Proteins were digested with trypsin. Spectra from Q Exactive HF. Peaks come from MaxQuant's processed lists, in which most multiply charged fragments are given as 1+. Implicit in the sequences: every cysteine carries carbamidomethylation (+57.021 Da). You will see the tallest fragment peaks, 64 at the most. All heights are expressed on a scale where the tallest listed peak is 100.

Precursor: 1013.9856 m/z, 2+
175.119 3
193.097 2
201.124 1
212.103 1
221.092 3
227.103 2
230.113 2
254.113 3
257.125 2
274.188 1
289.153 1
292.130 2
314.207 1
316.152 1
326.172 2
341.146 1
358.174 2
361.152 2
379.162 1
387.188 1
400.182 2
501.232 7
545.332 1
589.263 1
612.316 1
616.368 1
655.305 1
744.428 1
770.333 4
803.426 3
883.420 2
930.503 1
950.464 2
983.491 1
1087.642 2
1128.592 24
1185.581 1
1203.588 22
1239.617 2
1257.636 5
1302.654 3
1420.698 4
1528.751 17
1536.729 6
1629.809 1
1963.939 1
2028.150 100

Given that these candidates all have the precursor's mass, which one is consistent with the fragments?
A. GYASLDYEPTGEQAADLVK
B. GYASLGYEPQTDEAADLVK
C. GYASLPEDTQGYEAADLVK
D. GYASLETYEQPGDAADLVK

A, namely GYASLDYEPTGEQAADLVK. Matches (b and y ions) = 10 for A, 5 for B, 6 for C and 5 for D.

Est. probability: 0.99
Fragment ions: a2 (193.097), b2 (221.092), b3 (292.130), internal SLD (316.152), b4-H2O (361.152), b4 (379.162), internal ASLD (387.188), internal EQAA (400.182), y5 (545.332), b6-H2O (589.263), y6 (616.368), y7 (744.428), b7 (770.333), y11 (1128.592), y12-H2O (1239.617), y12 (1257.636), y13 (1420.698)